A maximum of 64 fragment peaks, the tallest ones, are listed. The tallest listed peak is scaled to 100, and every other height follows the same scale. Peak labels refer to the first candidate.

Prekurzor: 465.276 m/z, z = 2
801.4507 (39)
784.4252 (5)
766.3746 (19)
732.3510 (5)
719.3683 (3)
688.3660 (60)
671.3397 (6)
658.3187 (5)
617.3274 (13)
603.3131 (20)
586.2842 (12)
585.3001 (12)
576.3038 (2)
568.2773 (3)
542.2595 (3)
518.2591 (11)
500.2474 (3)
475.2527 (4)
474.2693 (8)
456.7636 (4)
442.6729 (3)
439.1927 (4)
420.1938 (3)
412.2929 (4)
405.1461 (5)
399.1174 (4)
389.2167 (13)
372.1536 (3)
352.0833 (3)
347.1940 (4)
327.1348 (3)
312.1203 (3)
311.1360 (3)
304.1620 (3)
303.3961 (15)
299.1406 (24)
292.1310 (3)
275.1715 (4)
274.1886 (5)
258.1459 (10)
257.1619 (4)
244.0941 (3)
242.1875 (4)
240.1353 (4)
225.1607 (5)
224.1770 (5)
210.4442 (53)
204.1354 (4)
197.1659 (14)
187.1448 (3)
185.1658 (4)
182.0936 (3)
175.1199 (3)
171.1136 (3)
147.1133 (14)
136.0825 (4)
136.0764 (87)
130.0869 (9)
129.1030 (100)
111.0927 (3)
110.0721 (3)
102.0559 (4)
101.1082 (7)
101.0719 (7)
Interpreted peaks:
  101.0719 imm(Q)
  101.1082 a1
  102.0559 imm(E)
  129.1030 y1-H2O
  130.0869 y1-NH3
  147.1133 y1
  224.1770 b2-H2O
  225.1607 b2-NH3
  242.1875 b2
  257.1619 y2-H2O
  258.1459 y2-NH3
  275.1715 y2
  372.1536 int(ENQ)
  389.2167 y3
  412.2929 b4
  456.7636 precursor-NH3++
  500.2474 y4-H2O
  518.2591 y4
  617.3274 y5
  671.3397 y6-NH3
  688.3660 y6
  784.4252 y7-NH3
  801.4507 y7
Rank 1: KLAVENQK, 99%
Mods: none | Formula: C40H72N12O13 | Theoretical neutral mass: 928.5342 Da | Bond coverage: 7 of 7 | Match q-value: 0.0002 | Species: Drosophila melanogaster | Precursor neutral mass: 928.537 Da

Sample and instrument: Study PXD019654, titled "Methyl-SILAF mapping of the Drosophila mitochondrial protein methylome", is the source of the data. The sample derives from Drosophila melanogaster. Digest: trypsin. Fragmented by HCD.